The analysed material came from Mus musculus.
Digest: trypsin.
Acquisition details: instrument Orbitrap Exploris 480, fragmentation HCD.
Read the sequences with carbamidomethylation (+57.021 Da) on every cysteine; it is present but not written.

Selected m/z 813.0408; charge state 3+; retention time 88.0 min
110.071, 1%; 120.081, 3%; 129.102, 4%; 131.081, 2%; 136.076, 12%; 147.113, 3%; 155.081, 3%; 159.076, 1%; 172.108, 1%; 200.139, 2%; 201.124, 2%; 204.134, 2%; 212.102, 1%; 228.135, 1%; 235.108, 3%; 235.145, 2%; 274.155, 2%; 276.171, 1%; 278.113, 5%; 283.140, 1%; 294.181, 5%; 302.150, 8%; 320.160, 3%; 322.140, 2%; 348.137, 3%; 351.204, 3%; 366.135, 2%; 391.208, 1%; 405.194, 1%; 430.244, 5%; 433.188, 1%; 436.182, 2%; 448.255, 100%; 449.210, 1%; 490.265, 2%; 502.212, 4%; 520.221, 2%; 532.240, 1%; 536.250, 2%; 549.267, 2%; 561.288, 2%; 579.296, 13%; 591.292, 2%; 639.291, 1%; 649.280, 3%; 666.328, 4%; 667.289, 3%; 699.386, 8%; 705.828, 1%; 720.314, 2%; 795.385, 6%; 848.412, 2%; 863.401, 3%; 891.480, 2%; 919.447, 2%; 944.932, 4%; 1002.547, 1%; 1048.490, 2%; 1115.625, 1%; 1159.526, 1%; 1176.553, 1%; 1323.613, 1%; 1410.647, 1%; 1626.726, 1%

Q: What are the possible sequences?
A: SAYNIYVSESFQEAKDDSAQGK - 0.99

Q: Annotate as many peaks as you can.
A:
ion	m/z
imm(Y)	136.076
y1-18	129.102
y17(2+)	944.932
imm(F)	120.081
y16(2+)	863.401
y1	147.113
y9	919.447
y2	204.134
b4	436.182
y10	1048.490
a2	131.081
y8	848.412
y5	490.265
y7	720.314
b5	549.267
b3	322.140
b2	159.076
y13(2+)	705.828
y11	1176.553
y13	1410.647
y15	1626.726
y11-17	1159.526
y12	1323.613
b5-17	532.240

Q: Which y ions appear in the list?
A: y1, y2, y5, y7, y8, y9, y10, y11, y12, y13, y15, y16 and y17.